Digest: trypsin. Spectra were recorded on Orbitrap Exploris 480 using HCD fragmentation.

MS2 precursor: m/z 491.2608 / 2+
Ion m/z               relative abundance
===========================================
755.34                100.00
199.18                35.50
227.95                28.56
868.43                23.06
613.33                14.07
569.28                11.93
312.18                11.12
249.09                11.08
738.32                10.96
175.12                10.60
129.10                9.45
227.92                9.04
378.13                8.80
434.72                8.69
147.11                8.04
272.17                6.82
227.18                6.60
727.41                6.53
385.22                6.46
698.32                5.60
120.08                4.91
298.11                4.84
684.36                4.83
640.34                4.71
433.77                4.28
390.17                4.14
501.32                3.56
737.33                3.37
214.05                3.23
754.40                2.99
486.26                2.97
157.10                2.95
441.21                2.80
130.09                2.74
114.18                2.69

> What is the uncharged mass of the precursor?
980.507 Da, calculated as (m/z − 1.00728) × 2.

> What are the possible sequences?
IIGEQEHR, 99%

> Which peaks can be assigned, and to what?
175.12: y_1; 199.18: a_2; 227.18: b_2; 312.18: y_2; 434.72: y_7^2+; 441.21: y_3; 569.28: y_4; 698.32: y_5; 737.33: y_6-18; 738.32: y_6-17; 755.34: y_6; 868.43: y_7

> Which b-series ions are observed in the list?
b2.